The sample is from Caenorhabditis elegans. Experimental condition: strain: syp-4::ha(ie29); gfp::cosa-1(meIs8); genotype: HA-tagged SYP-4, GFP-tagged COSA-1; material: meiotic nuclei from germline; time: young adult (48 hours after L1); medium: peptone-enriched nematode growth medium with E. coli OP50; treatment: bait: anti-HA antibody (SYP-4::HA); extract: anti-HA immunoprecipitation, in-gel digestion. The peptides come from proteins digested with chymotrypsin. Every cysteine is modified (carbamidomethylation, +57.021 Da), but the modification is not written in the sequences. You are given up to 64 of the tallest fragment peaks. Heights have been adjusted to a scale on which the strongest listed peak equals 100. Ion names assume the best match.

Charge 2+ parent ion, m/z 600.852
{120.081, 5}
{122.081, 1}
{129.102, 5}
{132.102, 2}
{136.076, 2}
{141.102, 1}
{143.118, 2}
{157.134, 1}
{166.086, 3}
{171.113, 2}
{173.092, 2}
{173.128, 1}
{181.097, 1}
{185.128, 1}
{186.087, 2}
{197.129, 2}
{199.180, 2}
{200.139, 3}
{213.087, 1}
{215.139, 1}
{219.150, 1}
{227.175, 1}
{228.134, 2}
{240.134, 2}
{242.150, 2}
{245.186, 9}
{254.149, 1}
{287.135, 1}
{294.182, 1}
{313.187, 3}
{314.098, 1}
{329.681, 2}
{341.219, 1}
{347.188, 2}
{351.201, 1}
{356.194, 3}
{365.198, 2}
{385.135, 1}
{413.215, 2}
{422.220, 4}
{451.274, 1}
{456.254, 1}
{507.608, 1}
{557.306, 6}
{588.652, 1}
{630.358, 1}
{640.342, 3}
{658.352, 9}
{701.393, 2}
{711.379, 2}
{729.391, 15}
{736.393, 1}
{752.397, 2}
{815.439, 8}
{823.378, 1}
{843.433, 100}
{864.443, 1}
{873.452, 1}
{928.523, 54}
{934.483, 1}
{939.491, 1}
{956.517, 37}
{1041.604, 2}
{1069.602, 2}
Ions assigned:
ion	m/z
y1	132.102
internal-AT	173.092
internal-AN	186.087
internal-NI-CO	200.139
y2-H2O	227.175
internal-NI	228.134
y2	245.186
internal-TAN	287.135
b6 2+	329.681
internal-NII	341.219
b7-H2O 2+	356.194
b7 2+	365.198
b8-H2O 2+	413.215
b8 2+	422.220
b5	557.306
a6	630.358
b6-H2O	640.342
b6	658.352
a7	701.393
b7-H2O	711.379
b7	729.391
a8	815.439
b8	843.433
a9	928.523
b9-NH3	939.491
b9	956.517
a10	1041.604
b10	1069.602
Peptide: VRATETANIIL
ID confidence: near certain
Calculated mass: 1199.6874 Da
Matched intensity: 82%
Backbone bonds with an ion: 6 of 10
Source protein: Serine/threonine-protein phosphatase Pgam5, mitochondrial (pgam-5, Q09422)
Location: 145-155
Measured neutral mass: 1199.689 Da
Cleavage: one end was not made by the enzyme